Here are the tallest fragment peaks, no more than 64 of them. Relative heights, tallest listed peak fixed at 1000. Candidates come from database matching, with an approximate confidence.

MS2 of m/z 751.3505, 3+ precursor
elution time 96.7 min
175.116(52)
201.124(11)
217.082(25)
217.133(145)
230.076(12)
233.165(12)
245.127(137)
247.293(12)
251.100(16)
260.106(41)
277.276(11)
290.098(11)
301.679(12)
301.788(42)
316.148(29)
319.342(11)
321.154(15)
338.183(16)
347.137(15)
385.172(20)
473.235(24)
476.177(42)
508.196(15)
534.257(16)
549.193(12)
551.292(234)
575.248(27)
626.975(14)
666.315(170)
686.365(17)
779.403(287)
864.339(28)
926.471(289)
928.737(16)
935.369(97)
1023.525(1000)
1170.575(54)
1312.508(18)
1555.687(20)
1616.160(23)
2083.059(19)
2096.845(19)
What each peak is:
y8: 1023.525
y7: 926.471
y6: 779.403
y4: 551.292
y5: 666.315
internal-FP-CO: 217.133
internal-FP: 245.127
b9: 935.369
y9: 1170.575
y1: 175.116
b4: 476.177
internal-VC[+57.0215]: 260.106
b3: 316.148
b8: 864.339
b5: 575.248
b2: 217.082
internal-PFID: 473.235
y4-NH3: 534.257
y2: 338.183
internal-C[+57.0215]VS: 347.137
y2-NH3: 321.154
internal-DN: 230.076
internal-SSD: 290.098
Top candidate: TDVC[+57.0215]VSSDAFFPFIDNVYR (confident, 99%)
PTMs: carbamidomethylation on C4
Formula: C102H146N24O32S
Monoisotopic mass: 2251.0256 Da
Error: +1.8 ppm
Share of listed intensity explained: 90%
Bonds covered: 14 of 18
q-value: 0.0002
Taxon: Sordaria macrospora
Observed mass: 2251.030 Da
Peptide ends: one end was not made by the enzyme
Stretches of unproven order: T1-D2, S6-D8, N16-V17

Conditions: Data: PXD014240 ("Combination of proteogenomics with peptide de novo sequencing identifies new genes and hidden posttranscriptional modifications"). Taxonomy: Sordaria macrospora. Enzymatic digestion was performed using trypsin.